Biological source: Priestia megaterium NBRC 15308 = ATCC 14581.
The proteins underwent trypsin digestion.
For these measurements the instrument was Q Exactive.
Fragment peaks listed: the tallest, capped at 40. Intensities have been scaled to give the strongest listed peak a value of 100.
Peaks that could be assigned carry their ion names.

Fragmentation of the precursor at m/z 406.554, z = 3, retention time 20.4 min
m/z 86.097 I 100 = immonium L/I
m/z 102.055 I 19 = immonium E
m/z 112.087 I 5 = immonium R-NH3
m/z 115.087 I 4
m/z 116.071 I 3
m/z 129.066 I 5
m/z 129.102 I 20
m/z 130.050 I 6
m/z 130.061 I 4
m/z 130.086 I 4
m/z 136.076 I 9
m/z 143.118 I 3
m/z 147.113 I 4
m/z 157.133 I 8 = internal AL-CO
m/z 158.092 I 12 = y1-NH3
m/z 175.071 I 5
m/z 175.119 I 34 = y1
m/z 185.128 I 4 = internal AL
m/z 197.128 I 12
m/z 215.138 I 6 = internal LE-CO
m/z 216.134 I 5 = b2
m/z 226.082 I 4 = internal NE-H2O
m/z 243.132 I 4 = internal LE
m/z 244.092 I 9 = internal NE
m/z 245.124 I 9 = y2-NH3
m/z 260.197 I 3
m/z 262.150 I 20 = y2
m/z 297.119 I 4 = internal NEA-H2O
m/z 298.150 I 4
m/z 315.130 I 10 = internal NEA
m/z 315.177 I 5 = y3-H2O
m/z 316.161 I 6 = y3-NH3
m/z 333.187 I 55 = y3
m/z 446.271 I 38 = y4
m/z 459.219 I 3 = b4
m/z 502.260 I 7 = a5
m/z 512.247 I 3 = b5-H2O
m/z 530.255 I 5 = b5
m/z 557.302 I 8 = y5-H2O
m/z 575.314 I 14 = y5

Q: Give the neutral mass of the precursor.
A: Applying (m/z − 1.00728) × 3 yields 1216.640 Da.

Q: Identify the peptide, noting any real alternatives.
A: SKNEALEIASR
Conf.: 0.98

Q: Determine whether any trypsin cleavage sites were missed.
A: missed=1; after K2.

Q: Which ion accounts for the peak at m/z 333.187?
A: The ion observed at m/z 333.187 is y3. It represents the last 3 residues (ASR), charge 1+.